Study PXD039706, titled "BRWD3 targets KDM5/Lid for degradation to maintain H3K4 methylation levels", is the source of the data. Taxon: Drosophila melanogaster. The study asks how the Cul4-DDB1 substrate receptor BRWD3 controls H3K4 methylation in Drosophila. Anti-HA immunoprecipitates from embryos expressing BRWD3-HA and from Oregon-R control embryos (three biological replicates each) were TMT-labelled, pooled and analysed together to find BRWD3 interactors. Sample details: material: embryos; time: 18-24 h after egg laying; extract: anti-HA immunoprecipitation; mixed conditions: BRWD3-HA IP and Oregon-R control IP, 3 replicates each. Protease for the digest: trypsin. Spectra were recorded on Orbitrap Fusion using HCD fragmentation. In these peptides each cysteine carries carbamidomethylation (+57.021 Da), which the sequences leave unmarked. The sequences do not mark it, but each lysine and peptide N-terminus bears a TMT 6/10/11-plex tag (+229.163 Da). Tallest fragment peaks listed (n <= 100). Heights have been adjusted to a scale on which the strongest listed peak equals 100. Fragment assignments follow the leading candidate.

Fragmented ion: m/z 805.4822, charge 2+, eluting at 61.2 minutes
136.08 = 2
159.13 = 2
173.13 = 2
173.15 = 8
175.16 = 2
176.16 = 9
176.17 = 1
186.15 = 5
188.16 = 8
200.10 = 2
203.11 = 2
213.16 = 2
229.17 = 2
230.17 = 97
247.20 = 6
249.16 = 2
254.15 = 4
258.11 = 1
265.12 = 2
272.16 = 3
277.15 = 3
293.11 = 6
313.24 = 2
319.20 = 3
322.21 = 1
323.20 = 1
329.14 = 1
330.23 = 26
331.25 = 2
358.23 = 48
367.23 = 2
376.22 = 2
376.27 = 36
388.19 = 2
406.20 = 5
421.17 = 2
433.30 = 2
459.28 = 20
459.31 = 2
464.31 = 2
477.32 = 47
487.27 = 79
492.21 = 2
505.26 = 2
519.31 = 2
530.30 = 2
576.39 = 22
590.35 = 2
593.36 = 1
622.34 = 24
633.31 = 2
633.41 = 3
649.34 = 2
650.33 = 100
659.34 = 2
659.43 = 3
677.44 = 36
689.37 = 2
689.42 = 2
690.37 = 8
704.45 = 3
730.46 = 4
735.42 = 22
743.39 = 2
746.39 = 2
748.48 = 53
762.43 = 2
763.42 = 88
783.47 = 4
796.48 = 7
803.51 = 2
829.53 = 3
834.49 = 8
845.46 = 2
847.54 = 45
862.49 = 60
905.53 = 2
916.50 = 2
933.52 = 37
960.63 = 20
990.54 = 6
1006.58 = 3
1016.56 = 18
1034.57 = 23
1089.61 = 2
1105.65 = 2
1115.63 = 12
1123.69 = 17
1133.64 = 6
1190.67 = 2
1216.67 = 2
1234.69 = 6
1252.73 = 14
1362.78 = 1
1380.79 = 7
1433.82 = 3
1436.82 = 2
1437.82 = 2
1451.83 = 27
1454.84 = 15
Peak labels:
376.27	y1 +K
477.32	y2 +T
576.39	y3 +V
677.44	y4 +T
748.48	y5 +A
847.54	y6 +V
960.63	y7 +I
1123.69	y8 +Y
1252.73	y9 +E
358.23	b1 +Q
487.27	b2 +E
650.33	b3 +Y
763.42	b4 +I
862.49	b5 +V
933.52	b6 +A
1034.57	b7 +T
1133.64	b8 +V
1234.69	b9 +T
459.31	y2-H2O
659.43	y4-H2O
730.46	y5-H2O
829.53	y6-H2O
633.31	b3-NH3
746.39	b4-NH3
845.46	b5-NH3
916.50	b6-NH3
1016.56	b7-H2O
1115.63	b8-H2O
1216.67	b9-H2O
330.23	a1
459.28	a2
622.34	a3
735.42	a4
834.49	a5
905.53	a6
1006.58	a7
1105.65	a8
796.48	parent-H2O^2+
213.16	IV internal
249.16	YI-CO internal
254.15	VAT-H2O internal
265.12	EY-CO internal
272.16	VAT internal
277.15	YI internal
293.11	EY internal
376.22	YIV internal
388.19	EYI-H2O internal
406.20	EYI internal
505.26	EYIV internal
136.08	Y immonium
230.17	intact tag
Best candidate: QEYIVATVTK
How sure: confident, 99%
Lower-ranked matches: nothing close
Modified residues: only the fixed ones
Calculated mass: 1608.9493 Da
Precursor mass error: +0.4 ppm
Matched intensity: 86%
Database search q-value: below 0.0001
Precursor neutral mass: 1608.950 Da